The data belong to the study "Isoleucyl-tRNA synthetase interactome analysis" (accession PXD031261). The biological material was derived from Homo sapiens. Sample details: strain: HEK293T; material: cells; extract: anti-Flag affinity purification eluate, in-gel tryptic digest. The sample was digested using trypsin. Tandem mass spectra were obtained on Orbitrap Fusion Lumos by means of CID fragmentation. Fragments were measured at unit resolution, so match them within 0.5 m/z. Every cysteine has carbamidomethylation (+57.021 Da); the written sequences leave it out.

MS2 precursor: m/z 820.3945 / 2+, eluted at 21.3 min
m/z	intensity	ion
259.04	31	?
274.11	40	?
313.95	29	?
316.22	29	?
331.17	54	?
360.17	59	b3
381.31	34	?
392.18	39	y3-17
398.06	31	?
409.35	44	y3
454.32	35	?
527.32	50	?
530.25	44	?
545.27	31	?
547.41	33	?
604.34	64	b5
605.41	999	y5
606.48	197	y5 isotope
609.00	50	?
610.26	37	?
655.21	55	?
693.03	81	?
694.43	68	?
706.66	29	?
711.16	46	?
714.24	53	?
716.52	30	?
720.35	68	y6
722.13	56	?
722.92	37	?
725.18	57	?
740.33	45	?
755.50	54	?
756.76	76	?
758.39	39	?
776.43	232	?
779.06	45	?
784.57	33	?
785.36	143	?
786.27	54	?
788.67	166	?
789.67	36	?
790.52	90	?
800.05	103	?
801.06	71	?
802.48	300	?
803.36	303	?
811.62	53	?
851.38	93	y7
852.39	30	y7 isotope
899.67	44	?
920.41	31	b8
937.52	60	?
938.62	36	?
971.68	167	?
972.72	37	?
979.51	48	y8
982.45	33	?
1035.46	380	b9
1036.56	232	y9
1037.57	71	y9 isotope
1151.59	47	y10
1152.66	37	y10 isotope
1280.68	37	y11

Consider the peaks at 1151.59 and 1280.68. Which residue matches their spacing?
The residue mass of glutamate (E) is 129.04, which matches the gap of 129.09.

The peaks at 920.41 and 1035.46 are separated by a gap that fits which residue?
Spacing 115.05 -> aspartate (D), residue mass 115.03.

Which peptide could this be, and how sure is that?
LVM[+15.9949]EDGKMDPVAYR
P(correct): 0.99

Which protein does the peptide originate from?
Glutamine--tRNA ligase (QARS1, P47897), residues 406 to 419.